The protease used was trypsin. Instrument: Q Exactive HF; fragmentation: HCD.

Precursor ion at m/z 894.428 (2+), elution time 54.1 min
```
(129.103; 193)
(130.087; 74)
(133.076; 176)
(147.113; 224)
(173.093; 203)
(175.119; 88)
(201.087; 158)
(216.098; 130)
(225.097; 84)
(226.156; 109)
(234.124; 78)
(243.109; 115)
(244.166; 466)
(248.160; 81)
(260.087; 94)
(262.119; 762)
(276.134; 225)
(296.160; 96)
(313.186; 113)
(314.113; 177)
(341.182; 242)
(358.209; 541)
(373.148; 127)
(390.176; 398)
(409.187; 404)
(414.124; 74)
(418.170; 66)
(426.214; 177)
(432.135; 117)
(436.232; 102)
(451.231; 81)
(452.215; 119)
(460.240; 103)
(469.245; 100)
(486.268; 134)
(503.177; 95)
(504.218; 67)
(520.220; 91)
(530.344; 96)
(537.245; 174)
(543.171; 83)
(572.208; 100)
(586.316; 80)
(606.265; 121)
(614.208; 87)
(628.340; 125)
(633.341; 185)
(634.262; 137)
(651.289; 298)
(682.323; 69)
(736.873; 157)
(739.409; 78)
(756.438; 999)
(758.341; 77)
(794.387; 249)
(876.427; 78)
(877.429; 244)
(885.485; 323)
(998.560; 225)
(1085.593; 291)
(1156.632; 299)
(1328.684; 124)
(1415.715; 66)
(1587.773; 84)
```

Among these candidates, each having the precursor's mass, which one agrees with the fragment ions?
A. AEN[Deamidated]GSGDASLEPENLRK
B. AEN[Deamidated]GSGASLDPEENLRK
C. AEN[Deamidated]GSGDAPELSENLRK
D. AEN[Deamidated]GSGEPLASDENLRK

Answer: A
b and y ions matched: 13 for A, 9 for B, 10 for C and 8 for D.

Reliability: almost certain
Marked peaks: {"129.103": "y1-H2O", "130.087": "y1-NH3", "147.113": "y1", "173.093": "a2", "201.087": "b2", "260.087": "int(N[Deamidated]GS)", "530.344": "y4", "614.208": "b7-H2O", "736.873": "y14++", "739.409": "y6-NH3", "756.438": "y6", "794.387": "y15++", "885.485": "y7", "998.560": "y8", "1085.593": "y9", "1156.632": "y10", "1328.684": "y12", "1415.715": "y13", "1587.773": "y15"}